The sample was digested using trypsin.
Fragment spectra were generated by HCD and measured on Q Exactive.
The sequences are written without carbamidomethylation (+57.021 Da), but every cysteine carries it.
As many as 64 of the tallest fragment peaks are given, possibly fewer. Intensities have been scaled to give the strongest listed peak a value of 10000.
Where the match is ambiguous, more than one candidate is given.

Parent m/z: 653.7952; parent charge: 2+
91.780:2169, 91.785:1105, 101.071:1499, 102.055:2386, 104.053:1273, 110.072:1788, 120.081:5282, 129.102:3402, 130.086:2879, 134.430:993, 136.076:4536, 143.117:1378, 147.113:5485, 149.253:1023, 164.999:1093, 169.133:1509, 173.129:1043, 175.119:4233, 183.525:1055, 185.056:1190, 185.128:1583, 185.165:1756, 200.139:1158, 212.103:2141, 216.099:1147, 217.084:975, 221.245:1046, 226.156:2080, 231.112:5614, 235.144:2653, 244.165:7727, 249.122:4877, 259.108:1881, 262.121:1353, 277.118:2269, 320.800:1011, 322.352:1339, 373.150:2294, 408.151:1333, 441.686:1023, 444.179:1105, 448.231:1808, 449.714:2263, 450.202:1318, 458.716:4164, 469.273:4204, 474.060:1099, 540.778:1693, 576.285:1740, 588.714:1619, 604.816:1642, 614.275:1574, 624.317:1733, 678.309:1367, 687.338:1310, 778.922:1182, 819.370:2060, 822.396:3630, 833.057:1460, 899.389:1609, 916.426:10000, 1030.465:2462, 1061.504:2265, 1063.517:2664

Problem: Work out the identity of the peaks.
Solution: imm. Q = 101.071 | a1 = 102.055 | imm. F = 120.081 | y1 = 175.119 | a2 = 249.122 | b2-H2O = 259.108 | b2 = 277.118 | b3-H2O = 373.150 | y3 = 448.231 | y7-H2O²⁺ = 449.714 | y7-NH3²⁺ = 450.202 | y7²⁺ = 458.716 | y4 = 576.285 | y6 = 819.370 | y7-NH3 = 899.389 | y7 = 916.426 | y8 = 1030.465

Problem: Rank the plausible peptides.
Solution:
- EFNPNEQSWR, near certain, 99%

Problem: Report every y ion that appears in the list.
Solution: y1, y3, y4, y6, y7 and y8.

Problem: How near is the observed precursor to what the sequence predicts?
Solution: m/z calculated: 653.7942. Resulting error: +1.6 ppm.

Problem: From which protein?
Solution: DnaJ homolog subfamily A member 4 (Dnaja4, Q9JMC3), residues 366 to 375.

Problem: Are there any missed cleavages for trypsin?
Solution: None were missed.